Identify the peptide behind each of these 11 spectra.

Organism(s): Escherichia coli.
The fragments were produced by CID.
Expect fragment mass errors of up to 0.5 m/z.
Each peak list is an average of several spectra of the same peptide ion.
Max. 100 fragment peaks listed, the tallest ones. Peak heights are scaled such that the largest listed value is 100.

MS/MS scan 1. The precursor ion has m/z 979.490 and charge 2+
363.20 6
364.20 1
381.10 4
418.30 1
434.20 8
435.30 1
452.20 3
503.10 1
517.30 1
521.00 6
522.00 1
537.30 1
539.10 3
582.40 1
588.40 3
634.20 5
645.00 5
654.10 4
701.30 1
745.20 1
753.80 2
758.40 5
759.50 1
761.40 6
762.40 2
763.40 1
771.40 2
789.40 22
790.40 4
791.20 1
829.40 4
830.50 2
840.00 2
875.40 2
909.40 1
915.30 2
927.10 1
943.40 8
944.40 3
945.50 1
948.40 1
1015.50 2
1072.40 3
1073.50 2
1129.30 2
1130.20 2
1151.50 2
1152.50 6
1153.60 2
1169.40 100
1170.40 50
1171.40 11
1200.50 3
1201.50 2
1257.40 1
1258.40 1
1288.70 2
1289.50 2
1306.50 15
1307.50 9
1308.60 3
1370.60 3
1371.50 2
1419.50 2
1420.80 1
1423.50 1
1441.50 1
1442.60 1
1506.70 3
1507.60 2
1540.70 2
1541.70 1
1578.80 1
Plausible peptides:
  Q[Gln->pyro-Glu]PATASLHPENAGIAVNER 99%
Labelled peaks:
ion	m/z
b4-H2O	363.20
b4-H2O M+1	364.20
b4	381.10
b5-H2O	434.20
b5-H2O M+1	435.30
b5	452.20
b6	539.10
y5	588.40
b7-H2O	634.20
y14 2+	753.80
y7	758.40
y7 M+1	759.50
a8	761.40
b8-H2O	771.40
b8	789.40
b8 M+1	790.40
y8	829.40
y8 M+1	830.50
y17 2+	875.40
y9	943.40
y9 M+1	944.40
y10	1072.40
y10 M+1	1073.50
y11-NH3	1152.50
y11-NH3 M+1	1153.60
y11	1169.40
y11 M+1	1170.40
b12	1200.50
b12 M+1	1201.50
y12-NH3	1289.50
y12	1306.50
y12 M+1	1307.50
b14	1370.60
b14 M+1	1371.50
y14	1506.70
y14 M+1	1507.60

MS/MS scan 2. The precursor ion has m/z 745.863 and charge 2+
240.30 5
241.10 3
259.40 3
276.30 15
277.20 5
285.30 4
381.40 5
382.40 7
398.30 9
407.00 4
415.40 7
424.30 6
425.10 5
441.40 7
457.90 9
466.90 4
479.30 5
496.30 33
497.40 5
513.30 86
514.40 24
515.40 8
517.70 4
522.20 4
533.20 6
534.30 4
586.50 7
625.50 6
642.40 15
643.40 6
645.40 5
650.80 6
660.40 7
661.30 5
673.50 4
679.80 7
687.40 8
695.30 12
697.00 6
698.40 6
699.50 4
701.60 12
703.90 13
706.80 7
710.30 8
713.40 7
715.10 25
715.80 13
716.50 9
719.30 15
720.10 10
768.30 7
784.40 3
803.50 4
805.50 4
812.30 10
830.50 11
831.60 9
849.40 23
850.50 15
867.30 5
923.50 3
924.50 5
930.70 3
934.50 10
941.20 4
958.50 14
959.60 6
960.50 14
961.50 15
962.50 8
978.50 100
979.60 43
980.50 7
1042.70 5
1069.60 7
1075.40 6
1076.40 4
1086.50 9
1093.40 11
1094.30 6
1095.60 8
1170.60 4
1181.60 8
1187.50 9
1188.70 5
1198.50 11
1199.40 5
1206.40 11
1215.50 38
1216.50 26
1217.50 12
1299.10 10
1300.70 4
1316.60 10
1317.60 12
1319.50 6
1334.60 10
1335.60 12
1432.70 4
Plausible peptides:
  RQLDETSQQETR 99%
Labelled peaks:
ion	m/z
y2	276.30
b2	285.30
b3-NH3	381.40
b3	398.30
b4-NH3	496.30
b4-NH3 M+1	497.40
b4	513.30
b4 M+1	514.40
y4	533.20
b5	642.40
b7	830.50
y7	849.40
y7 M+1	850.50
b8	958.50
b8 M+1	959.60
y8-H2O	960.50
y8-NH3	961.50
y8-NH3 M+1	962.50
y8	978.50
y8 M+1	979.60
b9-NH3	1069.60
b9	1086.50
y9	1093.40
y9 M+1	1094.30
b10-NH3	1198.50
b10-NH3 M+1	1199.40
b10	1215.50
b10 M+1	1216.50
b11	1316.60
y11-NH3	1317.60
y11	1334.60

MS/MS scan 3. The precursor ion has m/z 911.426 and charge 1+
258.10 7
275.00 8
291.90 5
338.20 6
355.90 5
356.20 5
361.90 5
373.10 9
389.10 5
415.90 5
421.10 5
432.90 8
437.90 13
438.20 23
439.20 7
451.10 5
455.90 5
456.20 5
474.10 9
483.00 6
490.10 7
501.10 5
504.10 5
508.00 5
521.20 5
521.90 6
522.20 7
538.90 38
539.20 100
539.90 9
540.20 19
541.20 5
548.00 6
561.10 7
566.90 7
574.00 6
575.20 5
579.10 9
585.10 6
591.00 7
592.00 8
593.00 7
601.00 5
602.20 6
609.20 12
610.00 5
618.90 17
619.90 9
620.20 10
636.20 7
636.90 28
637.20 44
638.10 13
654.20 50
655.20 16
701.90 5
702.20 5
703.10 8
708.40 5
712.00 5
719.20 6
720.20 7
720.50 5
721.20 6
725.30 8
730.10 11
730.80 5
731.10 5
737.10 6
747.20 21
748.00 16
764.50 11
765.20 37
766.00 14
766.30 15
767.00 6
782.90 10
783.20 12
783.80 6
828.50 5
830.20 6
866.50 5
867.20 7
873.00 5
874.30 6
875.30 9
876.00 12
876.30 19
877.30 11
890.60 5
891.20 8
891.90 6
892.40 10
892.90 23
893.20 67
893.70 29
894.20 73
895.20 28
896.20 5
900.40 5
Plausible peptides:
  WADTYQK 99%
Labelled peaks:
ion	m/z
b3	373.10
y3	438.20
y3 M+1	439.20
b4	474.10
y4	539.20
a5	609.20
b5	637.20
b5 M+1	638.10
y5	654.20
y5 M+1	655.20
y6	725.30
b6-H2O	747.20
b6	765.20
p-H2O	893.20
p-NH3	894.20

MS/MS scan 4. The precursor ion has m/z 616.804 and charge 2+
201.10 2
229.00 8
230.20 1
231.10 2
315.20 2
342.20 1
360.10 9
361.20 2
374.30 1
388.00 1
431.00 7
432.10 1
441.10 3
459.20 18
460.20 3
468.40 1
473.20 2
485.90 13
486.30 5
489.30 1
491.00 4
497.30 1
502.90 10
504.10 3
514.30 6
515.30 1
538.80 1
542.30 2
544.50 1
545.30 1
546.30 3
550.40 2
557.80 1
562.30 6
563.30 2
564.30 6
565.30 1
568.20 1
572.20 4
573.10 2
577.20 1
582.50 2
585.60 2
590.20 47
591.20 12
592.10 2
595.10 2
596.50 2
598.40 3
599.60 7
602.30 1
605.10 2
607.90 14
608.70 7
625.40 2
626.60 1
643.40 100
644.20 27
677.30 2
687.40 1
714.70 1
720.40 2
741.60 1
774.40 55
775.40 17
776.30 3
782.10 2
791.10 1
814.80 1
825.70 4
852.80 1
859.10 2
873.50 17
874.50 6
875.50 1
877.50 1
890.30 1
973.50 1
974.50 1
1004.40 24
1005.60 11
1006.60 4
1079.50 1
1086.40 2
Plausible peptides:
  VEMVMPGDNIK 99%
Labelled peaks:
ion	m/z
a2	201.10
b2	229.00
b3	360.10
b3 M+1	361.20
b4-H2O	441.10
b4	459.20
b4 M+1	460.20
y9 2+	502.90
y5	546.30
a5	562.30
b5-H2O	572.20
b5-H2O M+1	573.10
b5	590.20
b5 M+1	591.20
p-H2O 2+	607.90
y6-H2O	625.40
y6-H2O M+1	626.60
y6	643.40
y7	774.40
y7 M+1	775.40
y8	873.50
y8 M+1	874.50
y9	1004.40
y9 M+1	1005.60
b10	1086.40

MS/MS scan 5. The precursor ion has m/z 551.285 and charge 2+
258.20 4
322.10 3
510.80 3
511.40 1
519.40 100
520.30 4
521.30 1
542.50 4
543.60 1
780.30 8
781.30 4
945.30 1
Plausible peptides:
  RFPLHEM[Oxidation]R 90%
Labelled peaks:
ion	m/z
y2	322.10

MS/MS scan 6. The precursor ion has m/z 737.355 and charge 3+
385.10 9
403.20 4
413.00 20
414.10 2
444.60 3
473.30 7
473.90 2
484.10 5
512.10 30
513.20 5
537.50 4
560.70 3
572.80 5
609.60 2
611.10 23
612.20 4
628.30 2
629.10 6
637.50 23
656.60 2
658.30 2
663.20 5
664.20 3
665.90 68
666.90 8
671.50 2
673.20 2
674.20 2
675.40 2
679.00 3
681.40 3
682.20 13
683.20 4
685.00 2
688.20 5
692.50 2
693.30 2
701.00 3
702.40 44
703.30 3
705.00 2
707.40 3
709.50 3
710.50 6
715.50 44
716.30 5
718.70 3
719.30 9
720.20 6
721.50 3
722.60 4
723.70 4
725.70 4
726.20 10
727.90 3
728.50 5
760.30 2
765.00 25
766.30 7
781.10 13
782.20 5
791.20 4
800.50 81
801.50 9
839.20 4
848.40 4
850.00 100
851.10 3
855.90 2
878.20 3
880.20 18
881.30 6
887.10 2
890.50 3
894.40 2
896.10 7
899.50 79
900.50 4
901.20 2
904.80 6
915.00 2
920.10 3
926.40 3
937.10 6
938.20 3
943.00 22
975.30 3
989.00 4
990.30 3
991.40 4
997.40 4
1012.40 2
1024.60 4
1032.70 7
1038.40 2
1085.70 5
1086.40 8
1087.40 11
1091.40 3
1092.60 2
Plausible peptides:
  Q[Gln->pyro-Glu]SDVVVAVVGEAQGMAHEASSR 99%
Labelled peaks:
ion	m/z
a4	385.10
b4	413.00
b4 M+1	414.10
b5	512.10
b5 M+1	513.20
b6	611.10
b6 M+1	612.20
y12 2+	637.50
y13 2+	665.90
b7	682.20
b7 M+1	683.20
y14 2+	715.50
y15 2+	765.00
y16 2+	800.50
y17 2+	850.00
b9	880.20
b9 M+1	881.30
y18 2+	899.50

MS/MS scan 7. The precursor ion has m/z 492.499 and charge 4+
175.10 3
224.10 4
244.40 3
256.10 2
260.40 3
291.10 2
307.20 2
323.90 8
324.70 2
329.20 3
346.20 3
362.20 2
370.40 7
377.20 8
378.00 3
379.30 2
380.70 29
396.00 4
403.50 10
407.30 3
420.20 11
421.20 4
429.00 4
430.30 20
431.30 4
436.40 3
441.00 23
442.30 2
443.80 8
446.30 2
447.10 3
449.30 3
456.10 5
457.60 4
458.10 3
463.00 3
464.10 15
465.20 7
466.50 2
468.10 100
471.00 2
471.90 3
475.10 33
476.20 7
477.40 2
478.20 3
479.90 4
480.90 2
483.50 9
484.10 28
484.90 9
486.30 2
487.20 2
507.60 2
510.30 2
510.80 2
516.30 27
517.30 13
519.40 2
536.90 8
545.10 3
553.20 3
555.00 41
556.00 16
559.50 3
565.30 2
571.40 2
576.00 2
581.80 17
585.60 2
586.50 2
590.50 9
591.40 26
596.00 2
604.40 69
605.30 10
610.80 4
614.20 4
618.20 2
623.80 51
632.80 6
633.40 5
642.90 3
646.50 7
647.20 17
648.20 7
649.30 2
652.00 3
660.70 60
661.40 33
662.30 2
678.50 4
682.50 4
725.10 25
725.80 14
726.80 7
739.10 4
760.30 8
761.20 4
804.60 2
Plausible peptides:
  RVPYMLVC[Carbamidomethyl]GDKEVESGK 99%
Labelled peaks:
ion	m/z
b2	256.10
y3	291.10
b6 2+	380.70
y11 3+	403.50
y4	420.20
y4 M+1	421.20
b7 2+	430.30
y12 3+ or b11 3+	441.00
y9 2+	475.10
b4	516.30
y10 2+	555.00
y11 2+	604.40
b5	647.20
y12 2+ or b11 2+	660.70
b12 2+	725.10
b6	760.30
b6 M+1	761.20

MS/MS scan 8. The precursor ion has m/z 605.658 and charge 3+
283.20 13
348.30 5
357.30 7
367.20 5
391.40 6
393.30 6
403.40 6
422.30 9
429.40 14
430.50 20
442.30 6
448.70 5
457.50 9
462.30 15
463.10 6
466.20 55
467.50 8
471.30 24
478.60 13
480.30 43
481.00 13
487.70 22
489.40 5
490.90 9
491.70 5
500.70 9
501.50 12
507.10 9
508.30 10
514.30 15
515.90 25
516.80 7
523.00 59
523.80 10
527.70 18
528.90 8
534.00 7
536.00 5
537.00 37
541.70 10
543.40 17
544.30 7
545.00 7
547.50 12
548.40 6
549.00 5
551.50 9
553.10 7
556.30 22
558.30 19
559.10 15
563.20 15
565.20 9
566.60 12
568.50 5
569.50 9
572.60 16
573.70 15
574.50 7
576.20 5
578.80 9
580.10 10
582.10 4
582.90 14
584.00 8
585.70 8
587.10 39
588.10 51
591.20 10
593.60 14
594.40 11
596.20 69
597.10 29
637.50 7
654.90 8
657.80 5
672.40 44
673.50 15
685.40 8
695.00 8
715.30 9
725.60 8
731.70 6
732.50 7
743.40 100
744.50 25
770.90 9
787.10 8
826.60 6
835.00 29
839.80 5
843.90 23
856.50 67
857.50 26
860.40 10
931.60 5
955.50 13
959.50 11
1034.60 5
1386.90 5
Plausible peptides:
  SREKTEEVIAENPGKK 99%
Labelled peaks:
ion	m/z
y4	429.40
b8-H2O 2+	471.30
y9 2+	478.60
b8 2+	480.30
b9 2+	537.00
y5	543.40
y5 M+1	544.30
b10 2+	572.60
y12 2+	657.80
y6	672.40
y6 M+1	673.50
y7	743.40
y7 M+1	744.50
b14 2+	770.90
b15 2+	835.00
y8	856.50
y8 M+1	857.50
b7	860.40
y9	955.50
b8	959.50
b12	1386.90

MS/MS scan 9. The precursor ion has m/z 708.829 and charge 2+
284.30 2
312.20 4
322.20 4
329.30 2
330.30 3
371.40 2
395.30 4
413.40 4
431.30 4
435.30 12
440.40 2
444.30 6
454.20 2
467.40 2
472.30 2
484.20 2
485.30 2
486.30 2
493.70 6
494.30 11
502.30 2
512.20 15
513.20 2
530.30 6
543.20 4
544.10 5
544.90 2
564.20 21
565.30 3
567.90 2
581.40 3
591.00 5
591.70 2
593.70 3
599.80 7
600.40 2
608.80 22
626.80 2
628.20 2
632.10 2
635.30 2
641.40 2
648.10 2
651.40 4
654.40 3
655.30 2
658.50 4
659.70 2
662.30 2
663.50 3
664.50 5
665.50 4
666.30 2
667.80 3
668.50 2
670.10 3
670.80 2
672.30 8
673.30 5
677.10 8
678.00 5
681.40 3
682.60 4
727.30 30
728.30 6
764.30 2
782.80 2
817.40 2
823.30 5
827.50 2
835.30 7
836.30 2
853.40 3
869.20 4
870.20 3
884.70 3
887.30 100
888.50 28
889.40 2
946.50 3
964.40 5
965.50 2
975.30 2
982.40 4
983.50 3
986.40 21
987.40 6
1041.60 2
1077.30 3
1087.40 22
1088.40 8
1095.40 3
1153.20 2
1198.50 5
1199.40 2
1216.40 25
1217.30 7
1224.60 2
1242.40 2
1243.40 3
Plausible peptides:
  TVETVC[Carbamidomethyl]YEIM[Oxidation]R 99%
Labelled peaks:
ion	m/z
b3-H2O	312.20
y2	322.20
b4	431.30
y3 or y6-H2O 2+	435.30
b5-H2O	512.20
b5-H2O M+1	513.20
b5	530.30
y4	564.20
y4 M+1	565.30
y9 2+	608.80
a6	662.30
b6-H2O	672.30
b6-H2O M+1	673.30
y5	727.30
y5 M+1	728.30
b7-H2O	835.30
b7-H2O M+1	836.30
b7	853.40
y6	887.30
b8-H2O	964.40
b8-H2O M+1	965.50
b8	982.40
b8 M+1	983.50
y7	986.40
y7 M+1	987.40
y8	1087.40
y8 M+1	1088.40
b9	1095.40
y9-H2O	1198.50
y9	1216.40
y9 M+1	1217.30
b10	1242.40

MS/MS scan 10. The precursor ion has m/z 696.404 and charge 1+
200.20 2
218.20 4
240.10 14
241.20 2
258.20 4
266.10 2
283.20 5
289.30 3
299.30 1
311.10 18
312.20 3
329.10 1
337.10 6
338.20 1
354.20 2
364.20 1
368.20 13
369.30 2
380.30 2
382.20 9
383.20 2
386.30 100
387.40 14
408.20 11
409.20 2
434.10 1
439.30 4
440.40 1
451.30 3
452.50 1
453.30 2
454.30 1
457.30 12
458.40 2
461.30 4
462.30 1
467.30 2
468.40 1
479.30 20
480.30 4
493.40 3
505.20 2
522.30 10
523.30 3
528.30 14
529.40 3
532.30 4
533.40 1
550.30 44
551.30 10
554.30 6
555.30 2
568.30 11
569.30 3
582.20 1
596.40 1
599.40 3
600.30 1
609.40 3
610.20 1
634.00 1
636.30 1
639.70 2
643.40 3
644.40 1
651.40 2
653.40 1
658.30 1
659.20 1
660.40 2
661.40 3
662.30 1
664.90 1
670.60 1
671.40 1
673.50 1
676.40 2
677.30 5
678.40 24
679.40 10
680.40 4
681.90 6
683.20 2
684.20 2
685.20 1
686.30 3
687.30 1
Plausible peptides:
  PAAAPAAK 99%
Labelled peaks:
ion	m/z
b3	240.10
b4	311.10
y4	386.30
y4 M+1	387.40
b5	408.20
b5 M+1	409.20
y5	457.30
y5 M+1	458.40
b6	479.30
b6 M+1	480.30
a7	522.30
y6	528.30
y6 M+1	529.40
b7	550.30
b7 M+1	551.30
p-H2O	678.40

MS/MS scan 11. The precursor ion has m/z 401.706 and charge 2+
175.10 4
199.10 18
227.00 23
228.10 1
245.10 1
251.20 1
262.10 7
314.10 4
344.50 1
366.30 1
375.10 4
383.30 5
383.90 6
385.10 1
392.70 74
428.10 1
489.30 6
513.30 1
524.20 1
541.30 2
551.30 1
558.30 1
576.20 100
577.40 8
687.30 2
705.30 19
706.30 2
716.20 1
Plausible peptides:
  PESNISR 99%
Labelled peaks:
ion	m/z
y1	175.10
a2	199.10
b2	227.00
y2	262.10
b3	314.10
y3	375.10
p-H2O 2+	392.70
b4	428.10
y4	489.30
b5	541.30
y5	576.20
y6-H2O	687.30
y6	705.30
y6 M+1	706.30